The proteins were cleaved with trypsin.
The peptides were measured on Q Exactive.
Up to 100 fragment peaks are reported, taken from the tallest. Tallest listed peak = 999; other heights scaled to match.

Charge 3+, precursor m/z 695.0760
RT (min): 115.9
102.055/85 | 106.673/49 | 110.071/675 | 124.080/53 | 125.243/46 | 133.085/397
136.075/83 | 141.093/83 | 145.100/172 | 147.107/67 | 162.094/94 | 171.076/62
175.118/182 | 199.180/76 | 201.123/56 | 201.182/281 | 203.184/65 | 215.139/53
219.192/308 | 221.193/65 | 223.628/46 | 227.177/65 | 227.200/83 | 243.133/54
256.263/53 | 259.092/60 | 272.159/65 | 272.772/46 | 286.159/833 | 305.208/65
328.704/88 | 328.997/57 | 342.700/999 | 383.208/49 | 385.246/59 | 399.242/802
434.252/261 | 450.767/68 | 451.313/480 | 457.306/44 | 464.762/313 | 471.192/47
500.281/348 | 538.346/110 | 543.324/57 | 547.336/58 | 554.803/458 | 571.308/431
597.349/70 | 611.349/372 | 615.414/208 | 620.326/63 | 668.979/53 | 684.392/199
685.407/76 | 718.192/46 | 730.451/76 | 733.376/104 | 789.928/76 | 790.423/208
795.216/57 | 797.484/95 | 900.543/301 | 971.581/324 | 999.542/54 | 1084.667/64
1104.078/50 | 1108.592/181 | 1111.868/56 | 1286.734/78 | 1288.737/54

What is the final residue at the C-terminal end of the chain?
Arginine, R.

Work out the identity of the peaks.
175.118 [y1], 615.414 [y5], 900.543 [y8], 971.581 [y9], 1084.667 [y10], 1286.734 [y12], 434.252 [b1], 571.308 [b2], 286.159 [b2^2+], 684.392 [b3], 342.700 [b3^2+], 797.484 [b4], 399.242 [b4^2+], 464.762 [b5^2+], 999.542 [b6], 500.281 [b6^2+], 215.139 [TL internal], 102.055 [imm(E)], 110.071 [imm(H)], 305.208 [tag ion]

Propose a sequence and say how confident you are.
[iTRAQ8plex]-EHLLMALAGIDTLLIR, probability 0.99

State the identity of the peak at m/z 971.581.
m/z 971.581 is labelled y9, which refers to the last 9 residues (AGIDTLLIR), charge 1+.

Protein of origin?
Basement membrane-specific heparan sulfate proteoglycan core protein (HSPG2, P98160), residues 1075 to 1090.

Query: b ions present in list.
b1, b2, b3, b4, b5 and b6.

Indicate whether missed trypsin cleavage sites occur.
It has none.